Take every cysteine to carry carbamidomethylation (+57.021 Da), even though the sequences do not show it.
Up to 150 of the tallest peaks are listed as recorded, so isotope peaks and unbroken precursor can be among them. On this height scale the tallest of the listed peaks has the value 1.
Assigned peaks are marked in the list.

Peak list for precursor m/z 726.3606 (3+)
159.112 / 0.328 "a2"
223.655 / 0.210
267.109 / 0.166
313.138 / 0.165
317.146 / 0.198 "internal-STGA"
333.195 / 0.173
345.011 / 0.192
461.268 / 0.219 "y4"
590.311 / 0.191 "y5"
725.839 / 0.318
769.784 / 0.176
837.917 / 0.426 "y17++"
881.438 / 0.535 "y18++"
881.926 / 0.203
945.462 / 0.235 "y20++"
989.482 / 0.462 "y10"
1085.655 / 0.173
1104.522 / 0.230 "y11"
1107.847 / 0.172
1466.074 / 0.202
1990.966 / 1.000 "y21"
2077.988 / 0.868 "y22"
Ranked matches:
1. VSTGASSNAAKVDGPSSAEGKEK | fairly high
PTMs: none; Precursor error: -0.4 ppm; Bonds covered: 9 of 22

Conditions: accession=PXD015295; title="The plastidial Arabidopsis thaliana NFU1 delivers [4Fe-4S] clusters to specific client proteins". The sample material stems from Arabidopsis thaliana. Conditions of this sample: material: seedlings; time: 14 days; extract: anti-GFP co-immunoprecipitate. Proteolysis was carried out with trypsin. The mass spectrometer used for acquisition was Q Exactive. Fragments with a clear isotope pattern were recalculated as singly charged ions.